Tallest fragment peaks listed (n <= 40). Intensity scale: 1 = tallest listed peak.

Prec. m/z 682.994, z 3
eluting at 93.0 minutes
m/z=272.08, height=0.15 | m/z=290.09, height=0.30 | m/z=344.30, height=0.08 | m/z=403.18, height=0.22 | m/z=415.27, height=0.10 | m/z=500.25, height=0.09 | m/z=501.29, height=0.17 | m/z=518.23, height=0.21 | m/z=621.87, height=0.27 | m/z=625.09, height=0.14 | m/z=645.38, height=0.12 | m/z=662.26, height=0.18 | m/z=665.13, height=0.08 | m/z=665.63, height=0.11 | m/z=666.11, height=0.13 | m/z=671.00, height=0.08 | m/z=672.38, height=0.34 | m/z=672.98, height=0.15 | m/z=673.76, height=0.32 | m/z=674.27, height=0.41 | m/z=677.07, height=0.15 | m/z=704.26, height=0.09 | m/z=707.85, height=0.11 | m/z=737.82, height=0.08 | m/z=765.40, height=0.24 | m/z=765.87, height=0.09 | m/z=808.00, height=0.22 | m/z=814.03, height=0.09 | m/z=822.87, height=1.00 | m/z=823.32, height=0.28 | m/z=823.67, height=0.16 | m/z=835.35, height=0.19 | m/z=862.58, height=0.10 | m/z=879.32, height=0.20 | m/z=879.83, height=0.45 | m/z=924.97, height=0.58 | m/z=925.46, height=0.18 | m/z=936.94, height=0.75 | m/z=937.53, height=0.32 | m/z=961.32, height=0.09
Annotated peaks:
* 501.29 = y5
* 621.87 = y11++
* 415.27 = y11+++
* 672.38 = y12++
* 707.85 = y13++
* 765.40 = y14++
* 823.32 = y15++
* 879.83 = y16++
* 936.94 = y17++
* 625.09 = y17+++
* 290.09 = b3
* 403.18 = b4
* 518.23 = b5
* 704.26 = b7
* 272.08 = b3-H2O
* 500.25 = b5-H2O
* 677.07 = prec-H2O+++
Rank 1: SSDLDDATGYWHVVPLSGK, 99%
Modified residues: none
Molecular formula: C91H135N23O31
Calculated mass: 2045.9694 Da
Bond coverage: 8 of 18
Precursor neutral mass: 2045.960 Da

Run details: The sample comes from Prymnesium parvum. Conditions of this sample: strain: 12B1; material: lyophilized cell pellet; extract: tryptic peptides (urea/SDS lysate). The peptides come from proteins digested with trypsin. The instrument was Orbitrap Fusion, and the fragmentation method was CID. Expect fragment mass errors of up to 0.5 m/z.